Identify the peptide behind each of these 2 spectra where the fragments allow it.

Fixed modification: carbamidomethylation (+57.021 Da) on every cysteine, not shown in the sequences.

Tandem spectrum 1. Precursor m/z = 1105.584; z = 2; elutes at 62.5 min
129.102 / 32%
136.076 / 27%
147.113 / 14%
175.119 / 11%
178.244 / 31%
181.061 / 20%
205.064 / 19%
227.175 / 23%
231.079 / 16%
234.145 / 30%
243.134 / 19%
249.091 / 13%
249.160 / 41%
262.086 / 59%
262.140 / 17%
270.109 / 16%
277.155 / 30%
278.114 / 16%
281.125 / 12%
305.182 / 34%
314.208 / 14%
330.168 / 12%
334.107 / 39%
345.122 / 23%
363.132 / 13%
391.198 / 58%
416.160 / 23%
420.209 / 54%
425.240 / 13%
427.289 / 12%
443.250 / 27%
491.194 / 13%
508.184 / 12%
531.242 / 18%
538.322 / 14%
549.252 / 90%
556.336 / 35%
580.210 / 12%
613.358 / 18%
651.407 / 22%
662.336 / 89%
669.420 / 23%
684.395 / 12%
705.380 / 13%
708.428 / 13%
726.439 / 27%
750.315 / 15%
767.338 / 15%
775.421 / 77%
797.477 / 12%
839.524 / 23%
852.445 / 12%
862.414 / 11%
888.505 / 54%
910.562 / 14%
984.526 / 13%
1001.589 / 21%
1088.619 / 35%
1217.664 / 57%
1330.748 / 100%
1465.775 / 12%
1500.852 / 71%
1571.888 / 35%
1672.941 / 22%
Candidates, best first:
- LYNM(+15.99)TAGIIESLLLIEDASK (low)
- LYNM(+15.99)TAGIIESLLLLEDASK (low)
Measured neutral mass: 2209.153 Da
Peak assignments under the best match: {"147.113": "y1", "234.145": "y2", "305.182": "y3", "420.209": "y4", "549.252": "y5", "662.336": "y6", "775.421": "y7", "888.505": "y8", "1001.589": "y9", "1088.619": "y10", "1217.664": "y11", "1330.748": "y12", "1500.852": "y14", "1571.888": "y15", "1672.941": "y16", "277.155": "b2", "391.198": "b3", "767.338": "b7", "129.102": "y1-H2O", "531.242": "y5-H2O", "750.315": "b7-NH3", "862.414": "b8-H2O", "249.160": "a2", "227.175": "int(II)", "231.079": "int(M(+15.99)T-H2O)", "243.134": "int(IE)", "249.091": "int(M(+15.99)T)", "262.086": "int(NM(+15.99))", "278.114": "int(YN)", "314.208": "int(SLL)", "330.168": "int(IES)", "345.122": "int(NM(+15.99)T-H2O)", "363.132": "int(NM(+15.99)T)", "427.289": "int(SLLL)", "443.250": "int(IIES)", "136.076": "immonium Y"}

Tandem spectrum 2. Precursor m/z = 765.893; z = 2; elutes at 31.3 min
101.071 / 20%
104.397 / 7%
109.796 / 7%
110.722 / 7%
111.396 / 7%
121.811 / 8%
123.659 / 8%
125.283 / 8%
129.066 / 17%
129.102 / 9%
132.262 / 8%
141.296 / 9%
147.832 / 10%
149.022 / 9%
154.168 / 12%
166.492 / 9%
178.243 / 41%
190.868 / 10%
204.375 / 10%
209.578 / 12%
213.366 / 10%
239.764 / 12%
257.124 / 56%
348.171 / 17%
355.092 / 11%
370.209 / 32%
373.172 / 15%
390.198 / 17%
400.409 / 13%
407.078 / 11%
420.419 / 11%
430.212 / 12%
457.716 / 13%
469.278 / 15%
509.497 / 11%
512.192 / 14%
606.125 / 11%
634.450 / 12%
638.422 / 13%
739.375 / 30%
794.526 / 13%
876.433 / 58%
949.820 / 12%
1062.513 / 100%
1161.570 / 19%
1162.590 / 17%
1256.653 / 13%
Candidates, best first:
- GAQLVWHTNYVSR (low)
- GAQIVWHTNYVSR (low)
Measured neutral mass: 1529.771 Da
Peak assignments under the best match: {"739.375": "y6", "876.433": "y7", "1062.513": "y8", "129.066": "b2", "257.124": "b3", "370.209": "b4", "469.278": "b5", "430.212": "y7-NH3++", "1256.653": "y10-H2O", "101.071": "a2"}

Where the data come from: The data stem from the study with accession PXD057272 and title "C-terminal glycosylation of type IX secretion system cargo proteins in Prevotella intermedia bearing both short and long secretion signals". Material from Prevotella intermedia ATCC 25611 = DSM 20706 was analysed. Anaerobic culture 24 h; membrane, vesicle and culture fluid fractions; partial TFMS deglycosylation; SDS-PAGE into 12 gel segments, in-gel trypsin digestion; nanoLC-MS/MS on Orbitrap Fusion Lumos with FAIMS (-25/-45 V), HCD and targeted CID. Digest: trypsin. Measured on Orbitrap Fusion Lumos.